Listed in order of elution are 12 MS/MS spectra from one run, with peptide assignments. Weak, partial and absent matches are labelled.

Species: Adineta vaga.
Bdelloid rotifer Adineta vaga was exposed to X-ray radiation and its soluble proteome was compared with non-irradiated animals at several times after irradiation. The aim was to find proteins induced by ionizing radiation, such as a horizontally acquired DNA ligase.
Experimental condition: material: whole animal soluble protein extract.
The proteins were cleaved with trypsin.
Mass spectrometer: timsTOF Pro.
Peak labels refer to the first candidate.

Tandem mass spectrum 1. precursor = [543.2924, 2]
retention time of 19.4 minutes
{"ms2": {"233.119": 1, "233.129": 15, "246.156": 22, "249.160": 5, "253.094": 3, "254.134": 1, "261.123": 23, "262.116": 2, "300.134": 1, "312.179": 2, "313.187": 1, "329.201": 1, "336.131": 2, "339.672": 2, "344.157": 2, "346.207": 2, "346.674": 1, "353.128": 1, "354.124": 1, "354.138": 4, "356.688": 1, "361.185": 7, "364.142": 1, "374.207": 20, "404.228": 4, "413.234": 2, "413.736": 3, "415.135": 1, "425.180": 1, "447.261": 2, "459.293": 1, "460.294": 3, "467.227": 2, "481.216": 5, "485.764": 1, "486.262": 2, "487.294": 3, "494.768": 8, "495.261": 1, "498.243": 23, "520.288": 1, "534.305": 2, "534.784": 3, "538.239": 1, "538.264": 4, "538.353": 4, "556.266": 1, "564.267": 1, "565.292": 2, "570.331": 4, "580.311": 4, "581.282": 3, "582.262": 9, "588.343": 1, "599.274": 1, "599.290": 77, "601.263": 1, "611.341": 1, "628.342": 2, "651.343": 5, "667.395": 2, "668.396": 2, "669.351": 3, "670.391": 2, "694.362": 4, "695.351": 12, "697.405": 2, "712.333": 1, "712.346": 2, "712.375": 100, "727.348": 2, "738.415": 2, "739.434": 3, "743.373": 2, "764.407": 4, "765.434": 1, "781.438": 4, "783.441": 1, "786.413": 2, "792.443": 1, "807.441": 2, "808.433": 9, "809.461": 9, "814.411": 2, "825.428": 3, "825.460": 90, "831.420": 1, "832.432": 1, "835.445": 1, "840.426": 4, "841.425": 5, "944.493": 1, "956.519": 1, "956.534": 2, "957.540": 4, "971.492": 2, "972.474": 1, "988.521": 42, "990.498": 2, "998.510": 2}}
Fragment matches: y2 +AR = 246.156; y3 +D = 361.185; y4 +H = 498.243; y5 +T = 599.290; y6 +I = 712.375; y6^2+ = 356.688; y7 +I = 825.460; y7^2+ = 413.234; y8 +Y = 988.521; y8^2+ = 494.768; b2 +PY = 261.123; b3 +I = 374.207; b4 +I = 487.294; b5 +T = 588.343; b7 +HD = 840.426; y3-17 = 344.157; y4-17 = 481.216; y5-18 = 581.282; y5-17 = 582.262; y6-18 = 694.362; y6-17 = 695.351; y7-18 = 807.441; y7-17 = 808.433; y7-18^2+ = 404.228; y8-17 = 971.492; y8-18^2+ = 485.764; b5-18 = 570.331; a2 = 233.129; parent-17^2+ = 534.784; HD internal = 253.094; THD-18 internal = 336.131; THD internal = 354.138; THDA internal = 425.180; ITHD internal = 467.227
Proposed peptide: PYIITHDAR (35%); else PYILTHDAR (30%); else PYLLTHDAR (30%)

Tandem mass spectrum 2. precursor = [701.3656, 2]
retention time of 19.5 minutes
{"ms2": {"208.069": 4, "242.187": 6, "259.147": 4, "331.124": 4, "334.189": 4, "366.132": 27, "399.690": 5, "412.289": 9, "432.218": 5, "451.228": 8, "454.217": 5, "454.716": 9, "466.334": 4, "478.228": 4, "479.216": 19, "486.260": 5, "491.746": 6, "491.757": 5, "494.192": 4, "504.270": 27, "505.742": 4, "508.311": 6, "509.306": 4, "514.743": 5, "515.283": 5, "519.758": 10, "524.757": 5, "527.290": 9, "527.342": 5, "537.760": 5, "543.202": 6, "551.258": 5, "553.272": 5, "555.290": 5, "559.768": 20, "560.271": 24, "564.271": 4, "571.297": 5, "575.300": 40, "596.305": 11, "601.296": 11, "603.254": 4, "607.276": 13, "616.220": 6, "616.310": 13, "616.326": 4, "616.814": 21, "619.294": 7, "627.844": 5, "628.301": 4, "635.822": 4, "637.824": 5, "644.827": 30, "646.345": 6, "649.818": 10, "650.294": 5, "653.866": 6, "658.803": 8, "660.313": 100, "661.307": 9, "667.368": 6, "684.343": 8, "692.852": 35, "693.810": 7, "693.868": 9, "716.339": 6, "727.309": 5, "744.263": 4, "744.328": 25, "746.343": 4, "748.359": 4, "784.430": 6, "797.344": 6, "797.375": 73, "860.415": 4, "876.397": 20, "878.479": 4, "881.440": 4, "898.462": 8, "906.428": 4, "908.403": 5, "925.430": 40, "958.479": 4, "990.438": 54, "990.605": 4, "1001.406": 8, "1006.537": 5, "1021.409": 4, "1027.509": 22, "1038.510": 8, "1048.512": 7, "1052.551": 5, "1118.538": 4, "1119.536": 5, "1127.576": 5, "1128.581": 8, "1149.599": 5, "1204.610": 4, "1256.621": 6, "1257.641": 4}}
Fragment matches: none
Proposed peptide: no peptide assigned

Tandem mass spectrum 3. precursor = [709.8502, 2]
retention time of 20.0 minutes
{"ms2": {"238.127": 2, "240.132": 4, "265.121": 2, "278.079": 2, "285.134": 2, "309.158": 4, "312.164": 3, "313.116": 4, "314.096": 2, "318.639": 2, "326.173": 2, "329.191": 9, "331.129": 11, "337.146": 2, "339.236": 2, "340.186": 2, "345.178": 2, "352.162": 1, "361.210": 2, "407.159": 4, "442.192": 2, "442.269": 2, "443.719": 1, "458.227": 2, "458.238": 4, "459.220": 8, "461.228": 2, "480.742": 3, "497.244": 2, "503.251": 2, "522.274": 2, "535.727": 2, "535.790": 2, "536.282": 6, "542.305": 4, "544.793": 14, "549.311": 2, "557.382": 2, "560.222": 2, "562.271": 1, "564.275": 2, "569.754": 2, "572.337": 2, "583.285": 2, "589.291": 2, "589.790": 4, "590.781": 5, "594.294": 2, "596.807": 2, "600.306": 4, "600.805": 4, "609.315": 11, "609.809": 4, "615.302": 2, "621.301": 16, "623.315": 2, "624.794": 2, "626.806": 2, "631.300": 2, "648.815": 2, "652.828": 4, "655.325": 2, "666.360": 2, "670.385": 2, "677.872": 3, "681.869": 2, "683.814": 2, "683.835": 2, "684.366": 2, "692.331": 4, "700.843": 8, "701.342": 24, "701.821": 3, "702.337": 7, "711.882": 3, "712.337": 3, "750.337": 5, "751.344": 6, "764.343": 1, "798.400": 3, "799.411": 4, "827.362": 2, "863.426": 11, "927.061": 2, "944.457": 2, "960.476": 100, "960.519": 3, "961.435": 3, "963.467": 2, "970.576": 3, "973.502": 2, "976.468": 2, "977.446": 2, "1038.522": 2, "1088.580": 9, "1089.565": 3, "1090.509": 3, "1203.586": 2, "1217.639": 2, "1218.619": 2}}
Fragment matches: y3 +GPR = 329.191; y4 +E = 458.238; y5 +Y = 621.301; y7 +VE(+14.02) = 863.426; y8 +P = 960.476; y8^2+ = 480.742; y9 +K = 1088.580; y9^2+ = 544.793; y10^2+ +E = 609.315; y11^2+ +S = 652.828; b3 +NSE = 331.129; b4 +K = 459.220; b7 +PVE(+14.02) = 798.400; b9 +YE = 1090.509; y3-17 = 312.164; y9-18^2+ = 535.790; y9-17^2+ = 536.282; y10-18^2+ = 600.306; y10-17^2+ = 600.805; b3-18 = 313.116; b3-17 = 314.096; b4-17 = 442.192; parent-18^2+ = 700.843; parent-17^2+ = 701.342; PVE(+14.02) internal = 340.186; SEK internal = 345.178; PVE(+14.02)Y internal = 503.251
Proposed peptide: NSEKPVE(+14.02)YEGPR (65%); else another sequence or form (35%)

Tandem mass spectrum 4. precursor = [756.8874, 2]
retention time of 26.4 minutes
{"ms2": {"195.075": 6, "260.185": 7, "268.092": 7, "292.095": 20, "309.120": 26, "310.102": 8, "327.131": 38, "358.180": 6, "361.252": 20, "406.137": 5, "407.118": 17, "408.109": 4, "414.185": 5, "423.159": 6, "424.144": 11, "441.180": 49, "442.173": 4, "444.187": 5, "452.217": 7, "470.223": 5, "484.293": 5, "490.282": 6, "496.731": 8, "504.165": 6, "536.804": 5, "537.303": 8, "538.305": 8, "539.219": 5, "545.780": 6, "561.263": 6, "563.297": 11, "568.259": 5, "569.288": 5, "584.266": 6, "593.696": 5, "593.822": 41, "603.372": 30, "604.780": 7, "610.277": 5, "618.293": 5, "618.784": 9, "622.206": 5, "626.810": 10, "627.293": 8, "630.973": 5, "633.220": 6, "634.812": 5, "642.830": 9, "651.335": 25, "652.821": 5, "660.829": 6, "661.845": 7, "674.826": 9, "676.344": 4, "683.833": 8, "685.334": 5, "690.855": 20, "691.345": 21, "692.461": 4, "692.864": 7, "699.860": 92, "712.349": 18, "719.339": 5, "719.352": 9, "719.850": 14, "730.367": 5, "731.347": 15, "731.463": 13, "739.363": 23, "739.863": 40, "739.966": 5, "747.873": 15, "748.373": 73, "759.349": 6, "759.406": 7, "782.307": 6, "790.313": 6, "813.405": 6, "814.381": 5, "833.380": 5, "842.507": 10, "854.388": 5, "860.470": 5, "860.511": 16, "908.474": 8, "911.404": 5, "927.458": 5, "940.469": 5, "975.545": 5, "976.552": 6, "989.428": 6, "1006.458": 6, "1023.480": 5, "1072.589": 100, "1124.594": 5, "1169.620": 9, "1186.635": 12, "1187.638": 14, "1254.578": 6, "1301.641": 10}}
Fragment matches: none
Proposed peptide: no confident match

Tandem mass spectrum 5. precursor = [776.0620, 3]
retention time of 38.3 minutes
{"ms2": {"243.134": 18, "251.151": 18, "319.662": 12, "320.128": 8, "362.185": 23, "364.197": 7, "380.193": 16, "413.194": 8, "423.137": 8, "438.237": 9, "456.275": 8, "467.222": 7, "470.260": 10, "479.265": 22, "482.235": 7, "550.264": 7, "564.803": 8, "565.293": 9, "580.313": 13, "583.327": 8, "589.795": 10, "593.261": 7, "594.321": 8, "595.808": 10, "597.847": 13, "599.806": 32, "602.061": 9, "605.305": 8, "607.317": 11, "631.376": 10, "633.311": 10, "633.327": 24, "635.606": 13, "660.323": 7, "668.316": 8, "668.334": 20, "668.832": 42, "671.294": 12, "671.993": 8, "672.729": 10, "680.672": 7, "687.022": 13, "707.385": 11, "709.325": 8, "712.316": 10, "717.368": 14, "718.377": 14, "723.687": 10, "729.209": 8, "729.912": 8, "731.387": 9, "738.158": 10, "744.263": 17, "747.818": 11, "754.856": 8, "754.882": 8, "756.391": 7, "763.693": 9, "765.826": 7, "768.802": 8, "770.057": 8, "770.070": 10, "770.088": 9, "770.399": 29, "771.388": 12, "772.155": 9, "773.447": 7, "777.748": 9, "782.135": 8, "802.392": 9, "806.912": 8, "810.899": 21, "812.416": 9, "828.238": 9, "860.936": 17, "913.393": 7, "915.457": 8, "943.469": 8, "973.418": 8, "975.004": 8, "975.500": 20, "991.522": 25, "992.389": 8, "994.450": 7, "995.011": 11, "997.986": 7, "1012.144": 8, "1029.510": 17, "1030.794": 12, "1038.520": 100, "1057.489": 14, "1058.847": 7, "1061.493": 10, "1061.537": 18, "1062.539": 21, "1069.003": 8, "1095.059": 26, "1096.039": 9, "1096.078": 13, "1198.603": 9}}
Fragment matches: y3 +YER = 467.222; y4 +L = 580.313; y5 +H = 717.368; b2 +HI = 251.151; b3 +E = 380.193; b4 +V = 479.265; b5 +Q = 607.317; b9 = 991.522; b10^2+ +H = 564.803; b11^2+ +H = 633.327; y6-18 = 770.399; y6-17 = 771.388; y10-17^2+ = 589.795; b3-18 = 362.185; y5 isotope = 718.377
Proposed peptide: HIEVQVIGDHHGNVAHLYER with an M+3 precursor (75%); else HIEVQVIGDHHGN(+0.98)VAHLYER with an M+2 precursor (20%)

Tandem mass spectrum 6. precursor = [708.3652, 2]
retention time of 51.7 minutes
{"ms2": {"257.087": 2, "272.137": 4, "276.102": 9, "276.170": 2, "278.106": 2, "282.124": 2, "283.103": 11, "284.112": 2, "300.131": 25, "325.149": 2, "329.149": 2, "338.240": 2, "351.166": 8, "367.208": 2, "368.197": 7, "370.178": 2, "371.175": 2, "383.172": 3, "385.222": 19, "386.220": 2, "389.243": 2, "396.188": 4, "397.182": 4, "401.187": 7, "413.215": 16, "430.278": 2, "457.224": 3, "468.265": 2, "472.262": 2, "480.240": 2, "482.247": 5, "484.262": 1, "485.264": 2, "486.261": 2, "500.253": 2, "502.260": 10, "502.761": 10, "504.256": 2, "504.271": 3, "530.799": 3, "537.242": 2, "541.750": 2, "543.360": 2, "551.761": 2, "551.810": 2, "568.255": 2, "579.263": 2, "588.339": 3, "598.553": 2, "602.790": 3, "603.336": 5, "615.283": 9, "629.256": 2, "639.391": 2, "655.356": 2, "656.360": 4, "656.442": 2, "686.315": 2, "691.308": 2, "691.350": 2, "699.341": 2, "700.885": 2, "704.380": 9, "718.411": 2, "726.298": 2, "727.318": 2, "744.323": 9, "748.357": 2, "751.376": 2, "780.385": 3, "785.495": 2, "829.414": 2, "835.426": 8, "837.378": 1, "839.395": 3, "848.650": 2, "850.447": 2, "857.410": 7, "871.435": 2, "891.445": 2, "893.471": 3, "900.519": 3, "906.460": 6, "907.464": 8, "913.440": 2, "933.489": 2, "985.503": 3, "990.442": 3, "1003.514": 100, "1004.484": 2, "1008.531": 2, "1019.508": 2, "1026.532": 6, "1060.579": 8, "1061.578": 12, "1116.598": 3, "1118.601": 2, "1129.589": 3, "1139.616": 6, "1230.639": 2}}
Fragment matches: none
Proposed peptide: not identified

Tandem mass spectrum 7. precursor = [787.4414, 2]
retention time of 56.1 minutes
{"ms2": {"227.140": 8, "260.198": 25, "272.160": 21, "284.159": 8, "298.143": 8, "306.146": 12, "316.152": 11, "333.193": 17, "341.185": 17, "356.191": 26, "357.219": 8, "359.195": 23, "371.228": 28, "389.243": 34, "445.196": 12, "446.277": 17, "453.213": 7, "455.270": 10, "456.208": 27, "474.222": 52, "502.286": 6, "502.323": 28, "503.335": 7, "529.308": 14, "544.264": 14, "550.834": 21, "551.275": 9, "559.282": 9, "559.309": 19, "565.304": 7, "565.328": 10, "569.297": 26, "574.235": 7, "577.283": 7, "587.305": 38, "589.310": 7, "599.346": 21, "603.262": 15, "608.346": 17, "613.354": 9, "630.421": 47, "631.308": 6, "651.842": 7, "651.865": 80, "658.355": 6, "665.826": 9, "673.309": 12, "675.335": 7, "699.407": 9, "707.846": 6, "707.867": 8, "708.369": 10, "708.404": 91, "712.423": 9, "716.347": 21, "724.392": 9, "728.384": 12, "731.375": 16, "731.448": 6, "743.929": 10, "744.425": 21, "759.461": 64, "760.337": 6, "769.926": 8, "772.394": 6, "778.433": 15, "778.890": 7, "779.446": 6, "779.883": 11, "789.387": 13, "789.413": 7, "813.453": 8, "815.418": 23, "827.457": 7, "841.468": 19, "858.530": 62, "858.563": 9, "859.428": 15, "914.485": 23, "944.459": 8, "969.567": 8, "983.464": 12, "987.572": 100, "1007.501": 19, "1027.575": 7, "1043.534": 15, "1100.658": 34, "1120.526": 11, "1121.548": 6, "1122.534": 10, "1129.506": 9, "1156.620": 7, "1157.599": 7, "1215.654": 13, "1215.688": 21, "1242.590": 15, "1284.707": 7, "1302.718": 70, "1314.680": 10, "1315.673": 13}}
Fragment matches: y2 +LK = 260.198; y3 +E = 389.243; y4 +L = 502.323; y5 +K = 630.421; y6 +E = 759.461; y7 +V = 858.530; y8 +E = 987.572; y9 +I = 1100.658; y9^2+ = 550.834; y10 +D = 1215.688; y10^2+ = 608.346; y11 +S = 1302.718; y11^2+ = 651.865; y12^2+ +I = 708.404; y13^2+ +A = 743.929; b3 +SAI = 272.160; b4 +S = 359.195; b5 +D = 474.222; b6 +I = 587.305; b7 +E = 716.347; b8 +V = 815.418; b9 +E = 944.459; b12 +KLE = 1314.680; y3-18 = 371.228; y8-18 = 969.567; y10-18^2+ = 599.346; y11-18 = 1284.707; y12-18^2+ = 699.407; b4-18 = 341.185; b5-18 = 456.208; b6-18 = 569.297; a6 = 559.309; parent-18^2+ = 778.433; ISD-18 internal = 298.143; ISD internal = 316.152; SDIE internal = 445.196; b12 isotope = 1315.673
Proposed peptide: SAISDIEVEKLELK (75%); else another sequence or form (25%)

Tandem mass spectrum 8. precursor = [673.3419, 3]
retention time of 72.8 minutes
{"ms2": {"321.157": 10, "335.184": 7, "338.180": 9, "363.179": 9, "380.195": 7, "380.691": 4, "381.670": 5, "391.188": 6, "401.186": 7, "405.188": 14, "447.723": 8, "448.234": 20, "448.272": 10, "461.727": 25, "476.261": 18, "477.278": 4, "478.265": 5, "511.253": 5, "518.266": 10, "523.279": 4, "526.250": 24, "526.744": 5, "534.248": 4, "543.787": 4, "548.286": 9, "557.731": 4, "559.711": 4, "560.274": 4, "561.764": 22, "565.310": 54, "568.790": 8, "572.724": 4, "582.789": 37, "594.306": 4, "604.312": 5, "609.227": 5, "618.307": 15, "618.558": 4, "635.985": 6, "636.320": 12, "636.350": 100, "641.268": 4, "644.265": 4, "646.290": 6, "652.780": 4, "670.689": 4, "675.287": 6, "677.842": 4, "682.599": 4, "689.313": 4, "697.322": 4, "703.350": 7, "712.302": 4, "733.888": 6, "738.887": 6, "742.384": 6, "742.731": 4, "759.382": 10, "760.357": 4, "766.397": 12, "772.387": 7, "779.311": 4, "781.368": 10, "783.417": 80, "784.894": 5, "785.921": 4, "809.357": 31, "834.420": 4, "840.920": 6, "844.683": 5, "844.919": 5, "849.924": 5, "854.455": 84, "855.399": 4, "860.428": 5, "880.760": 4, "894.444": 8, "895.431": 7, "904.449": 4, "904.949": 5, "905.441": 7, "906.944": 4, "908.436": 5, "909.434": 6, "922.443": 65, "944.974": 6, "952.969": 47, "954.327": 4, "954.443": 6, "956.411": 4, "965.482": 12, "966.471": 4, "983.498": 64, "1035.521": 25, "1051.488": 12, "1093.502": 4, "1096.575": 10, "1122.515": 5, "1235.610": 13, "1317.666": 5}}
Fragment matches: none
Proposed peptide: unknown

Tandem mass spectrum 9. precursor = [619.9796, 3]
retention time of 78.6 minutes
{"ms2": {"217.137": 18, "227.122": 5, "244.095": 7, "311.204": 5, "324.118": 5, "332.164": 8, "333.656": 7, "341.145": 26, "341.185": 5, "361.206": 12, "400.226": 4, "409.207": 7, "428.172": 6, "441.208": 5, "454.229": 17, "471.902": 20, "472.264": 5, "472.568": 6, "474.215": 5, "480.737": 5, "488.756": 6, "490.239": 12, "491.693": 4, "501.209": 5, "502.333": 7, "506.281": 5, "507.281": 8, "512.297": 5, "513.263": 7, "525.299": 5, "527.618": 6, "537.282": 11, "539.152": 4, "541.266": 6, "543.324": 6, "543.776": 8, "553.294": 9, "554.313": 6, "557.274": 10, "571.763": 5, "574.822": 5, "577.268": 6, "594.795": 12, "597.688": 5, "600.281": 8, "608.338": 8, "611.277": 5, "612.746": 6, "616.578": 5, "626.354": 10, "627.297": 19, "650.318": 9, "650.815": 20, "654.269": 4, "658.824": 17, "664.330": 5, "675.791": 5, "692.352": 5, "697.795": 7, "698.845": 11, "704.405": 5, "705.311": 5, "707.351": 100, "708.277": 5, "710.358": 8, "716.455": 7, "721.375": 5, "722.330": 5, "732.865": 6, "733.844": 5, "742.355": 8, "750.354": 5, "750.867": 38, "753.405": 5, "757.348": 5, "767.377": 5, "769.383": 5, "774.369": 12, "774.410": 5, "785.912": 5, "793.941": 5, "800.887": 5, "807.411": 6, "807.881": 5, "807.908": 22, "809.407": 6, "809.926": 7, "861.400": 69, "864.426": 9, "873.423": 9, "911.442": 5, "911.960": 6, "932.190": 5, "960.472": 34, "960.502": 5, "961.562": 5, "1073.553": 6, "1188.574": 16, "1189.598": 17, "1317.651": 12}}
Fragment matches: none
Proposed peptide: no confident match

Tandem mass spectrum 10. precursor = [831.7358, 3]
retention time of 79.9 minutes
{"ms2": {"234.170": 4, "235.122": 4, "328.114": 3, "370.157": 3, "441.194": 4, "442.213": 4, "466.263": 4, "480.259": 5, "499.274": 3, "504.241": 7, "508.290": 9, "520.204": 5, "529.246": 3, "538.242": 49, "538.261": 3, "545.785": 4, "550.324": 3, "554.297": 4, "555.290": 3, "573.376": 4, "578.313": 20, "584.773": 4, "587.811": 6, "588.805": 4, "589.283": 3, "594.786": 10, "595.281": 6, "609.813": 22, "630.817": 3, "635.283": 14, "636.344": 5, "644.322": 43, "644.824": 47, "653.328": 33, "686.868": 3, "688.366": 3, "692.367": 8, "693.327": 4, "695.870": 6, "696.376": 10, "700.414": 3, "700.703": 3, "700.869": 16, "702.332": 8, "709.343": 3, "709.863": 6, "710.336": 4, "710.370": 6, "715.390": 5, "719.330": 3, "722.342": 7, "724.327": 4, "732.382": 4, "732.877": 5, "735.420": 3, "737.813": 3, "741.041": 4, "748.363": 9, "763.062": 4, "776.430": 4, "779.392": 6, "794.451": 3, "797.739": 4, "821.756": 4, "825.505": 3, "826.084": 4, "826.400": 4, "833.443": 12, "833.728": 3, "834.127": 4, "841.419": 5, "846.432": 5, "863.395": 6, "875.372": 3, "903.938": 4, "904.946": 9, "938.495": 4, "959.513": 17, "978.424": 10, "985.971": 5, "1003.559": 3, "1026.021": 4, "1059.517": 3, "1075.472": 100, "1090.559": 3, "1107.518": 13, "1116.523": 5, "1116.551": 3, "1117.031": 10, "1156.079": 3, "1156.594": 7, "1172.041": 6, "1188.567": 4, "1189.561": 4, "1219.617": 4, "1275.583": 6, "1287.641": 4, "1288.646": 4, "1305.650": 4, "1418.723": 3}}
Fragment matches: none
Proposed peptide: unknown

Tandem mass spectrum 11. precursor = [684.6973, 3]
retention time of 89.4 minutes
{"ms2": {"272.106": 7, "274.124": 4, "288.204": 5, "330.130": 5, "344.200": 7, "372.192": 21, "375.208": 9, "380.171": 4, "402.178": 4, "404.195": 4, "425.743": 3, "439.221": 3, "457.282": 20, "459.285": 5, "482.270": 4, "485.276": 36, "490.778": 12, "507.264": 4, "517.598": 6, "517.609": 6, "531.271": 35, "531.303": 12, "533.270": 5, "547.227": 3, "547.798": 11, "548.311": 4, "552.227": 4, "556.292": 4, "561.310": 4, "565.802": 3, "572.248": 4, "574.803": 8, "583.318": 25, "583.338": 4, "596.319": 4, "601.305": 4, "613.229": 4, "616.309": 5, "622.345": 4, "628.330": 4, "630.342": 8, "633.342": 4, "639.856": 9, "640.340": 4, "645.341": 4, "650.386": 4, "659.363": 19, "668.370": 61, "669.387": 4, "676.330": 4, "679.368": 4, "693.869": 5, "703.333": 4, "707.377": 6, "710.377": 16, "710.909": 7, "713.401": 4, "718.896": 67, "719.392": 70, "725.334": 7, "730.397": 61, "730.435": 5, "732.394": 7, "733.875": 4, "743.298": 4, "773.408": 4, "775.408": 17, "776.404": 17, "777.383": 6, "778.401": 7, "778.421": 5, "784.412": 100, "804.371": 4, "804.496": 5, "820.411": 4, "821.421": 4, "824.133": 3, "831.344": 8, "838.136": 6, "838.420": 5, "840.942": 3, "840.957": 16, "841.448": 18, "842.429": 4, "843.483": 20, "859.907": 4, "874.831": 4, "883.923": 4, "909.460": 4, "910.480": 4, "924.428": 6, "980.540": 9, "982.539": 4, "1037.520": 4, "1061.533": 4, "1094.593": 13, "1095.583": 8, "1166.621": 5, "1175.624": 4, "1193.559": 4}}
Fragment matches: y2 +IR = 288.204; y4 +GW = 531.303; y5 +Q = 659.363; y6 +A = 730.397; y7 +L = 843.483; y8 +H = 980.540; y8^2+ = 490.778; y9 +N = 1094.593; y9^2+ = 547.798; y10^2+ +A = 583.318; y11^2+ +I = 639.856; y12^2+ +G = 668.370; y13^2+ +T = 718.896; y14^2+ +M = 784.412; y15^2+ +I = 840.957; b3 +(-18.01)-EFL = 372.192; b4 +I = 485.276; b5 +M = 616.309; y8-17^2+ = 482.270; y10-17^2+ = 574.803; y13-17^2+ = 710.377; y14-18^2+ = 775.408; a3 = 344.200; a4 = 457.282; y13^2+ isotope = 719.392
Proposed peptide: (-18.01)-EFLIMTGIANHLAQGWIR (75%); else another sequence or form (25%)

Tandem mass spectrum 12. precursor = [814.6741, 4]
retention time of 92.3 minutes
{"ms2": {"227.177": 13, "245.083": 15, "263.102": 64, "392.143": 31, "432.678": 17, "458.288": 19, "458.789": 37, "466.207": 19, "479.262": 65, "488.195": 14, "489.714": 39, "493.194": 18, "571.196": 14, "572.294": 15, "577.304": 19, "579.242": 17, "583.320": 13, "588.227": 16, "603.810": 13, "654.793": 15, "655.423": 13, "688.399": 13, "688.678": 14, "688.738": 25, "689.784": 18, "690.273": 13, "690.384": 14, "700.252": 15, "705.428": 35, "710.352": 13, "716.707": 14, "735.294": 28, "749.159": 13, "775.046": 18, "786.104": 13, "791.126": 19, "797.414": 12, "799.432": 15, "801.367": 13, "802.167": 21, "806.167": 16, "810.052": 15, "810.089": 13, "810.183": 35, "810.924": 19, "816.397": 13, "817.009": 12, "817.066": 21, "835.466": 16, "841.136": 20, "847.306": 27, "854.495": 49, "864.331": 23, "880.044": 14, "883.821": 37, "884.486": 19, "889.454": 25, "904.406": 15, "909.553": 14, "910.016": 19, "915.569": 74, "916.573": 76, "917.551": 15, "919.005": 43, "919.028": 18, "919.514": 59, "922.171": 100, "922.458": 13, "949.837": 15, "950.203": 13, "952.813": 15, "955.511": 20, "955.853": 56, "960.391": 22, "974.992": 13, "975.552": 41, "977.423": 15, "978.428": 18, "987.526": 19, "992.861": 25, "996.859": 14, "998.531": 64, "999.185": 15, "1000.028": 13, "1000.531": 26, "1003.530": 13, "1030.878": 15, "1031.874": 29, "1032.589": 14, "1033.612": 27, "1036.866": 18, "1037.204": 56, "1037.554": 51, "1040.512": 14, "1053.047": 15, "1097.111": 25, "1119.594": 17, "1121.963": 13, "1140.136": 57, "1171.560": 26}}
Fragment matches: none
Proposed peptide: no peptide assigned